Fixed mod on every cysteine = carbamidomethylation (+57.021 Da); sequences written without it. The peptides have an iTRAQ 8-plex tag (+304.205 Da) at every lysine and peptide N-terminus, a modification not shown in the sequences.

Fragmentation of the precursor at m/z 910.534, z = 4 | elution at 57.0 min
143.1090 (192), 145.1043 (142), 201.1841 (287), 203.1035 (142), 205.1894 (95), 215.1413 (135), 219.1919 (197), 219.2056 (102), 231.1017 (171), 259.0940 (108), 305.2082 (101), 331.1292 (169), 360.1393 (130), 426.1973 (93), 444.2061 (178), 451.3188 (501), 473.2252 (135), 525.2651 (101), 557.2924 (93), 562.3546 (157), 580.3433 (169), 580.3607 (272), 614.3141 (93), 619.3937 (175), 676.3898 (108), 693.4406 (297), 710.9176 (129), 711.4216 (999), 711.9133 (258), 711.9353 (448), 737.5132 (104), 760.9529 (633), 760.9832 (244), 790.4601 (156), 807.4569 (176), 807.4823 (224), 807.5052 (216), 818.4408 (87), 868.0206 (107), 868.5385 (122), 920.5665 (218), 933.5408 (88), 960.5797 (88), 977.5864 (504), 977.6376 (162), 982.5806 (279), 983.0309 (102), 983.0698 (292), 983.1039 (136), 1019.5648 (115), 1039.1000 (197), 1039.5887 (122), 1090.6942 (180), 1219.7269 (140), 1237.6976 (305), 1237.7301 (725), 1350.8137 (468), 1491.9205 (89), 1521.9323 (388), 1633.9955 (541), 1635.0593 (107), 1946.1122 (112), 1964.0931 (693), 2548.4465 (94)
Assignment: KSGLQDLAVLTGGDLITEELGLNLEK
Match confidence: 99%
Molecular formula: C140[13C]21H276N39[15N]3O51
Explained intensity: 58%
Bonds covered: 17 of 25
Annotation:
451.3188 y1
580.3607 y2
693.4406 y3
807.4823 y4
920.5665 y5
977.5864 y6
1090.6942 y7
1219.7269 y8
737.5132 b1
1237.7301 b6
1350.8137 b7
711.4216 b8^2
760.9529 b9^2
1633.9955 b10
868.0206 b11^2
1964.0931 b14
982.5806 b14^2
1039.1000 b15^2
562.3546 y2-H2O
790.4601 y4-NH3
960.5797 y6-NH3
807.5052 b2-NH3
977.6376 b4-NH3
1946.1122 b14-H2O
360.1393 internal TEE
473.2252 internal ITEE
305.2082 intact tag

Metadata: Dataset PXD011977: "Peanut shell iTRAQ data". The sample was sourced from Arachis hypogaea. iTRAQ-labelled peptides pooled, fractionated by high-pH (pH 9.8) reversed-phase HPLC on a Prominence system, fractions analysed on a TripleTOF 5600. The sample: run type: fraction series; material: shell; extract: high-pH reversed-phase peptide fraction; itraq channels: mixed treatment conditions. Proteins were subjected to digestion with trypsin. Instrument for these spectra: TripleTOF 5600.